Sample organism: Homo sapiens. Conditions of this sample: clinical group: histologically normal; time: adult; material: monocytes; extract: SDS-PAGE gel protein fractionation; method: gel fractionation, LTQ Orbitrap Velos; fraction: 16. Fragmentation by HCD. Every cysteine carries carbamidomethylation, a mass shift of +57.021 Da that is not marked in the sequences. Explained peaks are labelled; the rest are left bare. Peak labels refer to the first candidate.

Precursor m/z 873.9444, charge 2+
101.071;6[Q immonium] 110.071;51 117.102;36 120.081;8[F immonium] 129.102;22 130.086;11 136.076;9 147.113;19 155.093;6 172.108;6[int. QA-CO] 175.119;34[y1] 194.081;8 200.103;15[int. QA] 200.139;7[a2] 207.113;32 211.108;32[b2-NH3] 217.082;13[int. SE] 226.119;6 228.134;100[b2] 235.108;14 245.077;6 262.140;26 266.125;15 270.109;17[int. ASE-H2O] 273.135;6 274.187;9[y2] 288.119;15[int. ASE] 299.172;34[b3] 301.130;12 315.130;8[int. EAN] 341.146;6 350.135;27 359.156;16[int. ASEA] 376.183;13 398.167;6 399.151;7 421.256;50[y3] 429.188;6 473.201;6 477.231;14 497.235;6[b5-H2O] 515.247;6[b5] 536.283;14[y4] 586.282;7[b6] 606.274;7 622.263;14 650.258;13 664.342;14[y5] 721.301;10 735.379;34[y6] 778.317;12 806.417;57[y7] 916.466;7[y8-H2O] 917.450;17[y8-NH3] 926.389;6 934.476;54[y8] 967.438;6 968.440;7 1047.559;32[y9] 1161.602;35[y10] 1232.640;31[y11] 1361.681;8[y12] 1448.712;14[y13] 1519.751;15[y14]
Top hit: VQASEANLQAAQDFVR
Probability correct: 99%
Alternative assignments: none close
Chemical formula: C74H119N23O26
Precursor error: +2.6 ppm
Share of listed intensity explained: 62%
Bonds covered: 14 of 15
Protein: Inter-alpha-trypsin inhibitor heavy chain H1 (ITIH1, P19827)
Protein positions: 345-360
Protein's organism: Homo sapiens
Probably co-isolated: SFDYHQFVDETNDK, charge 2, m/z 872.88; its peaks: 147.113 (y1); 235.108 (b2); 262.140 (y2); 350.135 (b3); 376.183 (y3); 477.231 (y4); 606.274 (y5); 650.258 (b5); 721.301 (y6); 778.317 (b6); 967.438 (y8)